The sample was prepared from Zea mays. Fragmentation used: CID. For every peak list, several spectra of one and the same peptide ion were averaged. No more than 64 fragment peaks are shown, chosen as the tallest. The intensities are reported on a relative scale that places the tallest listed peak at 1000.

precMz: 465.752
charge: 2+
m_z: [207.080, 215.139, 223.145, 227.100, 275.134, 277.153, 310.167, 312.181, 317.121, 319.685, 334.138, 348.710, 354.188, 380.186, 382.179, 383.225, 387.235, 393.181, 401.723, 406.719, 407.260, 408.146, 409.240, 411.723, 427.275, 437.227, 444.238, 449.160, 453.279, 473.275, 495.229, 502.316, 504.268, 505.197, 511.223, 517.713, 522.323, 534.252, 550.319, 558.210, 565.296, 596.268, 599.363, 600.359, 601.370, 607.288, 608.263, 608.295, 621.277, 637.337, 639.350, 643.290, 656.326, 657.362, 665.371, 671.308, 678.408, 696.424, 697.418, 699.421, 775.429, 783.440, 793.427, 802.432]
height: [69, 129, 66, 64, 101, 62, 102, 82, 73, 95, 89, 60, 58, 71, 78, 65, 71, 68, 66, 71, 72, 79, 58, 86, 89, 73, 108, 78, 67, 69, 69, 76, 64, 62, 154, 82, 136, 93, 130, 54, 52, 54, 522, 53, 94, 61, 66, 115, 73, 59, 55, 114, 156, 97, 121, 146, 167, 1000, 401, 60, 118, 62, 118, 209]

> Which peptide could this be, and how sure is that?
M(ox)SPPELIK (99%)

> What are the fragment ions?
y4	502.316
y5	599.363
y6	696.424
y6 2+	348.710
y7	783.440
b5	558.210
b6	671.308
y6-H2O	678.408
y7-H2O 2+	383.225
b6-CH4SO	607.288
a2	207.080
a6	643.290
internal PPEL	437.227
internal PPELI	550.319
y5 isotope	600.359
y6 isotope	697.418

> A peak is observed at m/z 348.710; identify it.
The signal at m/z 348.710 corresponds to y6 2+, namely the last 6 residues (PPELIK), charge 2+.

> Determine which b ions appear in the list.
b5 and b6.

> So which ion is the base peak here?
m/z: 696.424 | Ion: y6 | Description: the last 6 residues (PPELIK), charge 1+